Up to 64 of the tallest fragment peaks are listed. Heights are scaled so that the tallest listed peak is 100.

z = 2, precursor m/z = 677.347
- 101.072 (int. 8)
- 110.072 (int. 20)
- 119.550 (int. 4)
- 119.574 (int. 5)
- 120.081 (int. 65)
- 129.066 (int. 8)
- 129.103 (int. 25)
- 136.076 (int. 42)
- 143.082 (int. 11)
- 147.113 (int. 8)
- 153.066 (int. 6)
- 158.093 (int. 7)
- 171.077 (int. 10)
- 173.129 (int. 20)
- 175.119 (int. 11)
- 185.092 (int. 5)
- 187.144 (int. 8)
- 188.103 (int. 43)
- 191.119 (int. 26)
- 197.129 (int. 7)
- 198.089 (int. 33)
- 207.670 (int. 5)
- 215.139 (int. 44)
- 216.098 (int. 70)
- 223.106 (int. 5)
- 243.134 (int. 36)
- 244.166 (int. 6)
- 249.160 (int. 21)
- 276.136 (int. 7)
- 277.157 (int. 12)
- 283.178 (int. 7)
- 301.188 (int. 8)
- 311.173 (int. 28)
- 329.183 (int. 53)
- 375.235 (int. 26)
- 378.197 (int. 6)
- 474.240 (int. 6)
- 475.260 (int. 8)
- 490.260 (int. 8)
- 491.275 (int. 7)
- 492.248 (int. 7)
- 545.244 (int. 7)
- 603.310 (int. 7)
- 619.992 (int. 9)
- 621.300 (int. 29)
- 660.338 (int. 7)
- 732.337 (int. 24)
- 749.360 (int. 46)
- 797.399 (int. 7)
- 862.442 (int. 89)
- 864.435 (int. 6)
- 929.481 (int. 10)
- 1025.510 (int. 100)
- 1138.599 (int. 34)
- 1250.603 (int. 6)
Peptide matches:
1. NTLYLQMDSLR, high, 99%
Chemical formula: C58H96N16O19S
Explained intensity: 68%
Bond coverage: 8 of 10
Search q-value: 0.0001
Observed mass: 1352.679 Da
Ion assignments:
- 101.072 (int. 8) = imm(Q)
- 110.072 (int. 20) = unassigned
- 119.550 (int. 4) = unassigned
- 119.574 (int. 5) = unassigned
- 120.081 (int. 65) = unassigned
- 129.066 (int. 8) = unassigned
- 129.103 (int. 25) = unassigned
- 136.076 (int. 42) = imm(Y)
- 143.082 (int. 11) = unassigned
- 147.113 (int. 8) = unassigned
- 153.066 (int. 6) = unassigned
- 158.093 (int. 7) = y1-17
- 171.077 (int. 10) = unassigned
- 173.129 (int. 20) = unassigned
- 175.119 (int. 11) = y1
- 185.092 (int. 5) = unassigned
- 187.144 (int. 8) = internal TL-28
- 188.103 (int. 43) = a2
- 191.119 (int. 26) = unassigned
- 197.129 (int. 7) = internal TL-18
- 198.089 (int. 33) = b2-18
- 207.670 (int. 5) = unassigned
- 215.139 (int. 44) = internal TL
- 216.098 (int. 70) = b2
- 223.106 (int. 5) = unassigned
- 243.134 (int. 36) = unassigned
- 244.166 (int. 6) = unassigned
- 249.160 (int. 21) = internal LY-28
- 276.136 (int. 7) = unassigned
- 277.157 (int. 12) = internal LY
- 283.178 (int. 7) = unassigned
- 301.188 (int. 8) = a3
- 311.173 (int. 28) = b3-18
- 329.183 (int. 53) = b3
- 375.235 (int. 26) = y3
- 378.197 (int. 6) = unassigned
- 474.240 (int. 6) = b4-18
- 475.260 (int. 8) = unassigned
- 490.260 (int. 8) = y4
- 491.275 (int. 7) = unassigned
- 492.248 (int. 7) = b4
- 545.244 (int. 7) = unassigned
- 603.310 (int. 7) = unassigned
- 619.992 (int. 9) = unassigned
- 621.300 (int. 29) = y5
- 660.338 (int. 7) = unassigned
- 732.337 (int. 24) = y6-17
- 749.360 (int. 46) = y6
- 797.399 (int. 7) = unassigned
- 862.442 (int. 89) = y7
- 864.435 (int. 6) = b7
- 929.481 (int. 10) = unassigned
- 1025.510 (int. 100) = y8
- 1138.599 (int. 34) = y9
- 1250.603 (int. 6) = unassigned

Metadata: The sample was sourced from Macaca mulatta. Recorded for this sample: material: cerebrospinal fluid. Proteins were cut into peptides with trypsin. MS2 spectra: HCD, acquired on Q Exactive.